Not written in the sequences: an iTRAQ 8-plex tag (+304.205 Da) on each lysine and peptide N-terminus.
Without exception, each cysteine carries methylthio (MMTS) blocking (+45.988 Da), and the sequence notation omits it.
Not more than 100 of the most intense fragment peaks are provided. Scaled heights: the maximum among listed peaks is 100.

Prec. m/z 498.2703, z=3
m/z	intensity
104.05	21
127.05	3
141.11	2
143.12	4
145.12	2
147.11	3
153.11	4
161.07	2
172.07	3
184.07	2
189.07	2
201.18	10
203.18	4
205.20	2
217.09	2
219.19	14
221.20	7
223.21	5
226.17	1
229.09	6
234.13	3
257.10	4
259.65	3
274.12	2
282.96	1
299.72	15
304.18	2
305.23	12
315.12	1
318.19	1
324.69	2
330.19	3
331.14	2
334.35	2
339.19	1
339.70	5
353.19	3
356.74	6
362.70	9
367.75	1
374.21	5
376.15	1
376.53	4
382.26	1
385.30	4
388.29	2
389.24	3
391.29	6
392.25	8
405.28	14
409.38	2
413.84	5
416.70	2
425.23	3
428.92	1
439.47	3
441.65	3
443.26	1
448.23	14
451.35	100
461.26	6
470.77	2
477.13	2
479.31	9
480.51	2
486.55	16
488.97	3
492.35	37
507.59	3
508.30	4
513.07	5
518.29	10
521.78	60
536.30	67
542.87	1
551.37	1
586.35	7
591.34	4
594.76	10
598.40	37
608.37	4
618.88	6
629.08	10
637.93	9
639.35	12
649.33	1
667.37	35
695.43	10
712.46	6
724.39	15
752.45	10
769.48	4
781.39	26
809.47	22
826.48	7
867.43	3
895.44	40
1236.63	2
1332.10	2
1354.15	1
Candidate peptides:
- SSGMGGNFK: 99%
Mods: only the fixed ones; Molecular formula: C50[13C]14H105N17[15N]2O19S; Error: -5.0 ppm; Peptide ends: one end was not made by the enzyme; Order taken from the database: S2-G3
What each peak is:
- 104.05: imm. M
- 299.72: y2 2+
- 334.35: b4 2+
- 356.74: y3 2+
- 362.70: b5 2+
- 385.30: y4 2+
- 391.29: b6 2+
- 392.25: b1
- 413.84: y5 2+
- 448.23: b7 2+
- 451.35: y1
- 461.26: b2-H2O
- 479.31: b2 or y6 2+
- 492.35: parent-H2O 3+
- 518.29: b3-H2O
- 521.78: b8 2+
- 536.30: b3
- 598.40: y2
- 639.35: a4
- 667.37: b4
- 695.43: y3-NH3
- 712.46: y3
- 724.39: b5
- 752.45: y4-NH3
- 769.48: y4
- 781.39: b6
- 809.47: y5-NH3
- 826.48: y5
- 895.44: b7

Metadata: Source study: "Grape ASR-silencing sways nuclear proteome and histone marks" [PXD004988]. Sample origin: Vitis vinifera. Recorded for this sample: strain: 41B embryogenic cell line; material: nuclei of embryogenic suspension cells; medium: half-strength MS medium with glycerol, maltose and naphthoxyacetic acid; extract: NaCl fraction (nucleosolic proteins); itraq mix: wild type (4 channels) and VvMSA-RNAi (4 channels). The peptides result from digestion with trypsin. Instrument | LTQ Orbitrap Velos. Low-resolution MS/MS; allow 0.5 m/z on fragment masses.